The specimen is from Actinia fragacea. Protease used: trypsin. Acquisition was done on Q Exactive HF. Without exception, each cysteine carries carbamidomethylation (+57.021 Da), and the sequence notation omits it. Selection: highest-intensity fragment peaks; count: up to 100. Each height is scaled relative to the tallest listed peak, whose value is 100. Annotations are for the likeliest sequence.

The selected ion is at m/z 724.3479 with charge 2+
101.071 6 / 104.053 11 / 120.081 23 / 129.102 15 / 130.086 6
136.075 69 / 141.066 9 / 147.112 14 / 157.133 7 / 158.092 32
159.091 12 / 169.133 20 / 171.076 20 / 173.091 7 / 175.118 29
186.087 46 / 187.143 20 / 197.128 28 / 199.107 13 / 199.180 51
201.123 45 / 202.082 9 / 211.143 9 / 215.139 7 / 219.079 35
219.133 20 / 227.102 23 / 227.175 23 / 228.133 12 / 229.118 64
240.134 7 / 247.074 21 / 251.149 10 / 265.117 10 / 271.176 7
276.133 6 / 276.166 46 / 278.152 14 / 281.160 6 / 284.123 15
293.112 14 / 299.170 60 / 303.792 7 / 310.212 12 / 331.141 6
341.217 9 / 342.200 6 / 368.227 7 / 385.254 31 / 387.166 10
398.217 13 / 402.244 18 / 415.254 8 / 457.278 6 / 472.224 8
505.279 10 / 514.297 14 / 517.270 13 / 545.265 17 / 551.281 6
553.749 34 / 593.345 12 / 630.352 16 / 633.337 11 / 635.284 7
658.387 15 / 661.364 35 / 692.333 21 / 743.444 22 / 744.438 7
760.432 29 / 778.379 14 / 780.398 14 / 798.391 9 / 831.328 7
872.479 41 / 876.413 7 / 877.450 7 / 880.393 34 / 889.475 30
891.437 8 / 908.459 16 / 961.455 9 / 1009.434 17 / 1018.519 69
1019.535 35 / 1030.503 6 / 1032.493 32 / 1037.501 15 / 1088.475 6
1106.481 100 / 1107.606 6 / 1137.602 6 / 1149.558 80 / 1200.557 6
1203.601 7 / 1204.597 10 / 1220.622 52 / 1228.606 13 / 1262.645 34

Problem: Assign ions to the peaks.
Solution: [(104.053, "Imm-M"), (120.081, "Imm-F"), (158.092, "y1-NH3"), (175.118, "y1"), (201.123, "a2"), (229.118, "b2"), (276.166, "y2"), (284.123, "PEG internal"), (342.200, "b3"), (545.265, "y5"), (553.749, "y10 2+"), (692.333, "y6"), (880.393, "y8"), (1009.434, "y9"), (1088.475, "y10-H2O"), (1106.481, "y10")]

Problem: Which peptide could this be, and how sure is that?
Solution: DLIPEGMFGPDTR [99%]
Apparently also in the isolation window: NALMEEVFEPIR (2+, m/z 724.37): b2 186.087, b3 299.170, y3 385.254, y4 514.297, y5 661.364, y6 760.432, y7 889.475, y8 1018.519, y9 1149.558, y10 1262.645